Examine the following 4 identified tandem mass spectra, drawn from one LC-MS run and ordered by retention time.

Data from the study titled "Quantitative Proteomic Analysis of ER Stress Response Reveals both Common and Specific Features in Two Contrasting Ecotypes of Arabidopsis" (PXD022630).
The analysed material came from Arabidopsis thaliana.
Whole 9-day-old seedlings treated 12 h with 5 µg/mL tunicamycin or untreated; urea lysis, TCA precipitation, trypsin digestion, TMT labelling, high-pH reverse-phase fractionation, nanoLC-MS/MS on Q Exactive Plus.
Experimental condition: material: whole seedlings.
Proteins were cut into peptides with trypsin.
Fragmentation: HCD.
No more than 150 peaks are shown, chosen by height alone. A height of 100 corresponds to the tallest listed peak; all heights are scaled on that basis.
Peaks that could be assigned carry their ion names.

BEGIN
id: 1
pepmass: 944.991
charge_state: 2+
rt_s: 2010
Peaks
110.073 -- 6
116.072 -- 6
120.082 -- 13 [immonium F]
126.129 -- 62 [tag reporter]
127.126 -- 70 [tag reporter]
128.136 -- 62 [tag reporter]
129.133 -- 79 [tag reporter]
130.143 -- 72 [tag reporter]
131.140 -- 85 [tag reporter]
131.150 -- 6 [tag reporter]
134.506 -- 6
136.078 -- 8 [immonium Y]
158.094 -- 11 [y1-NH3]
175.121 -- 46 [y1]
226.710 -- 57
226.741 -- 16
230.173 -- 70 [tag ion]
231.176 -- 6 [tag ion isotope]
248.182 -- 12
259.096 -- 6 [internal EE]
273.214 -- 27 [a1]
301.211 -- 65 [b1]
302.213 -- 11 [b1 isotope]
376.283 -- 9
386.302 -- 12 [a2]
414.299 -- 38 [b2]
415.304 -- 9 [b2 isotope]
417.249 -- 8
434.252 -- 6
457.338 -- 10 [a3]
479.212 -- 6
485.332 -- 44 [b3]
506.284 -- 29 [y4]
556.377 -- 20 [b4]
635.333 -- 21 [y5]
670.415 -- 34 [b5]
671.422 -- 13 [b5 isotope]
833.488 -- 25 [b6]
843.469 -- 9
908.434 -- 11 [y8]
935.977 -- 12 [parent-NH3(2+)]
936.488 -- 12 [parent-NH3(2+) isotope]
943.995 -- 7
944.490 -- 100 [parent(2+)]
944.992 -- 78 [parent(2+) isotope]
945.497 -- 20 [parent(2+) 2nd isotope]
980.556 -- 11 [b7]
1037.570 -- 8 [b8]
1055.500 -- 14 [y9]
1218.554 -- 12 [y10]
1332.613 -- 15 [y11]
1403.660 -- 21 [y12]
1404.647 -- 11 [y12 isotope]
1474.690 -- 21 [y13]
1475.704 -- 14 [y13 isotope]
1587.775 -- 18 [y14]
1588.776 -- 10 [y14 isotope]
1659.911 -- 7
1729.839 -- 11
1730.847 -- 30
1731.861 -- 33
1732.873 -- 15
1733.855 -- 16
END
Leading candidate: (tmt)-ALAANYFGSEESMLR isolated at M+1 (prob. 0.99)
Modified residues: a TMT 6/10/11-plex tag on the N-terminus
Bond coverage: 11 of 14

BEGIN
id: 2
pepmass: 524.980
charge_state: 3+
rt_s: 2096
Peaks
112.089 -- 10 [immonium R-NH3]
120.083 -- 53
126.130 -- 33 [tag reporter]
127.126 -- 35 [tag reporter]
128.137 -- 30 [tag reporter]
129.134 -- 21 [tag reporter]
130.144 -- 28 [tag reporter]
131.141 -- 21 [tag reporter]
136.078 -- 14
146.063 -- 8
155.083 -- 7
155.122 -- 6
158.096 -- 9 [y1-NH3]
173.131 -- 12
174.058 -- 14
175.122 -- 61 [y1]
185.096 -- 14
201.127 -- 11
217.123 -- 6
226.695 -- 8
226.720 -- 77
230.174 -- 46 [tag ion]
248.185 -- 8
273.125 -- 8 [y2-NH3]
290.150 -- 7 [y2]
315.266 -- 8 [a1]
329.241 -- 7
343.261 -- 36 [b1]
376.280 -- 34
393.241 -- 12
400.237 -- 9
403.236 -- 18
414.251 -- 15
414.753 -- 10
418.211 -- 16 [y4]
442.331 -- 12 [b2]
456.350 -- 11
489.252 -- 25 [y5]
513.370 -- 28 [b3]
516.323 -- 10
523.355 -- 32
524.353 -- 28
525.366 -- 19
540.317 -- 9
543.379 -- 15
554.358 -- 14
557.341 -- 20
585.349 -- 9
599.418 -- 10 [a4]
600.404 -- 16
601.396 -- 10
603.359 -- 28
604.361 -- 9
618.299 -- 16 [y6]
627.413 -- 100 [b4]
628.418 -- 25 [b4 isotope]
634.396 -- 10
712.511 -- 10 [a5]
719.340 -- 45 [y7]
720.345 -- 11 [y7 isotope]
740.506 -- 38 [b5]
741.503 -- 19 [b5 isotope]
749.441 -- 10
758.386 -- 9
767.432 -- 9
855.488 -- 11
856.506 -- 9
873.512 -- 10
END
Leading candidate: (tmt)-LVANLITEAGADR isolated at M+1 (prob. 0.99)
Modified residues: a TMT 6/10/11-plex tag on the N-terminus
Bond coverage: 11 of 12

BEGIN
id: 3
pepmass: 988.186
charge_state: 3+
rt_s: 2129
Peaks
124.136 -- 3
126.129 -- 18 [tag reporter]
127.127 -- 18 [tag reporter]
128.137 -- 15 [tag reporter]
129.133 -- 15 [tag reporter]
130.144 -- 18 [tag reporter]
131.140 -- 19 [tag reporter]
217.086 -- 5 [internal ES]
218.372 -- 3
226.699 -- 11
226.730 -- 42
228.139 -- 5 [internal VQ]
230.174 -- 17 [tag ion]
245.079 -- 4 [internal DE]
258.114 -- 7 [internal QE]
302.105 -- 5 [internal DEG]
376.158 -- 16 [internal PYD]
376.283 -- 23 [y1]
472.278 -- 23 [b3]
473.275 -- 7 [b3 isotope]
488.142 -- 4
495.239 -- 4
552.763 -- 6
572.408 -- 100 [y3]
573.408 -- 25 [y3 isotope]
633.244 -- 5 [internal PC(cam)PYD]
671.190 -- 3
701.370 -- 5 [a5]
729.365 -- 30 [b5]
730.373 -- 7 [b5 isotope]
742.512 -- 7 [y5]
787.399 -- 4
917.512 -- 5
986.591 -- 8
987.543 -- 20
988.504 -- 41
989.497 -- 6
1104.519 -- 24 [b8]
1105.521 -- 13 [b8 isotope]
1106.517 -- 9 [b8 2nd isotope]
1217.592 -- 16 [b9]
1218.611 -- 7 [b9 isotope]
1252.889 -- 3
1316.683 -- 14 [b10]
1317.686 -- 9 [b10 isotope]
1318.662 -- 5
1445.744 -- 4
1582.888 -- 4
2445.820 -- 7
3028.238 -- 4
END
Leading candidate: (tmt)-GGQPC(cam)PYDIVQESSEVDEGIPVK(tmt) isolated at M+1 (prob. 0.90)
Modified residues: a TMT 6/10/11-plex tag on the N-terminus, carbamidomethylation on C5 and a TMT 6/10/11-plex tag on K23
Bond coverage: 8 of 22

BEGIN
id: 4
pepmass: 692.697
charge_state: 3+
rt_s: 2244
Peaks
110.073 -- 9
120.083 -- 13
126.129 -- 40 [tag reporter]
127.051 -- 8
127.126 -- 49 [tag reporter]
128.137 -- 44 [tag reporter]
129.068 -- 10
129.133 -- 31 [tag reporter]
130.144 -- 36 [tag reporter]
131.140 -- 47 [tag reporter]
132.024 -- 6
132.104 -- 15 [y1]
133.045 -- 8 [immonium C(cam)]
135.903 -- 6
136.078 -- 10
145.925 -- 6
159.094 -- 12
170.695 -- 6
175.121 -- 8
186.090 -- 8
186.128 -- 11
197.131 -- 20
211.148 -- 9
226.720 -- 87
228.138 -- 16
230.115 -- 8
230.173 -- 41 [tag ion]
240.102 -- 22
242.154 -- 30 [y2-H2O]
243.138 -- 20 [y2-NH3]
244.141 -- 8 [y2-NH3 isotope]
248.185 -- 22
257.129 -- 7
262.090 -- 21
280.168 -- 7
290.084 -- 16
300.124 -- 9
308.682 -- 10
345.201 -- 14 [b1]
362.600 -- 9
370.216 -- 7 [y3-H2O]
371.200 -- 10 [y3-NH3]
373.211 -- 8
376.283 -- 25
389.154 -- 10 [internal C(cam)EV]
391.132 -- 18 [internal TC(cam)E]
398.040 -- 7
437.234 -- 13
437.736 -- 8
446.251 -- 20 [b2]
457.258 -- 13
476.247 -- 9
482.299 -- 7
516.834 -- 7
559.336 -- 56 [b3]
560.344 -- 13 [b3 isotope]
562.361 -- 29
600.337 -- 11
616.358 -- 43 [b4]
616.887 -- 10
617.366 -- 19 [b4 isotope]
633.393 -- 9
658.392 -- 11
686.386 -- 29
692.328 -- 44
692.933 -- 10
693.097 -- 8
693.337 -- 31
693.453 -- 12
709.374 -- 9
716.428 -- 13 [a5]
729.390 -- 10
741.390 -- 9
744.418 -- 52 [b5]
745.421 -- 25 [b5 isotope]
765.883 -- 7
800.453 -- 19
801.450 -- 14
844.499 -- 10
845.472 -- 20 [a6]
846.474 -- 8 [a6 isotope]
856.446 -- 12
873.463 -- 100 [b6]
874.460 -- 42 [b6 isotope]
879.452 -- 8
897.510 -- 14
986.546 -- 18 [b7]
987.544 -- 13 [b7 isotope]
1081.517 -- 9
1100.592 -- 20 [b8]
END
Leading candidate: (tmt)-DTLGQEINVTC(cam)EVQQL (prob. 0.95)
Modified residues: a TMT 6/10/11-plex tag on the N-terminus and carbamidomethylation on C11
Bond coverage: 9 of 15
Species: Arabidopsis thaliana